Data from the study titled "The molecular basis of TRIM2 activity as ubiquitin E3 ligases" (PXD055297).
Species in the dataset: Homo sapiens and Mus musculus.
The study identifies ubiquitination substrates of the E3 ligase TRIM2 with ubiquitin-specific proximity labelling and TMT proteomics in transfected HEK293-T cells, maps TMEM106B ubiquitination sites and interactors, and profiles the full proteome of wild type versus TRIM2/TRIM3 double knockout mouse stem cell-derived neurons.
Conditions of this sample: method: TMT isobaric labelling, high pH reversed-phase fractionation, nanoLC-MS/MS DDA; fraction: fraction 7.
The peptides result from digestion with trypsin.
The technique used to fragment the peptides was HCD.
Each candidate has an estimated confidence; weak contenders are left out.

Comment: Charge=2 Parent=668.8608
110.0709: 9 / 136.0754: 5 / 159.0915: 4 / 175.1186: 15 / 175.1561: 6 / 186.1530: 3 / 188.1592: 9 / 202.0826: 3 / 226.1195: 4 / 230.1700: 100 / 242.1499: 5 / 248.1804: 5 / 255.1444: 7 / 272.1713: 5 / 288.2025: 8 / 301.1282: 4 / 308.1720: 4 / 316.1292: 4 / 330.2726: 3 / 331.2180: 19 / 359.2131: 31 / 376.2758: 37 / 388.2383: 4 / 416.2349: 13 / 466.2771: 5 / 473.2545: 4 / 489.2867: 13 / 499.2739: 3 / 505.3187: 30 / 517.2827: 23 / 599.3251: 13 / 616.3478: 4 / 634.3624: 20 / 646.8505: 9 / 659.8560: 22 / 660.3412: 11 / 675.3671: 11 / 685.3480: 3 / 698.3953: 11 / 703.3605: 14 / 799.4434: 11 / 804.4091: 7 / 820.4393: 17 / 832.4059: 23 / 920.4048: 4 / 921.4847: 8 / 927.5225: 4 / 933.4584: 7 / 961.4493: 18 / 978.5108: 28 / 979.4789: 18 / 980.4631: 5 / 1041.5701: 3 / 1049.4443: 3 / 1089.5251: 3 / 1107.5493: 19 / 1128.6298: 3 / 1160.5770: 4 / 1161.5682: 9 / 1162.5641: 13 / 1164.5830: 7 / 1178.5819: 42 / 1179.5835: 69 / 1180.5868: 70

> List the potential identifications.
1. [+229.1629]-EGTWEEK[+229.1629] [high]

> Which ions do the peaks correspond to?
y1 at 376.2758 | y2 at 505.3187 | y3 at 634.3624 | y4 at 820.4393 | y5 at 921.4847 | y6 at 978.5108 | b1 at 359.2131 | b2 at 416.2349 | b3 at 517.2827 | b4 at 703.3605 | b5 at 832.4059 | b6 at 961.4493 | y3-18 at 616.3478 | b3-18 at 499.2739 | b4-18 at 685.3480 | a1 at 331.2180 | a2 at 388.2383 | a3 at 489.2867 | a4 at 675.3671 | a5 at 804.4091 | a6 at 933.4584 | parent-18^2 at 659.8560 | W immonium at 159.0915 | intact tag at 230.1700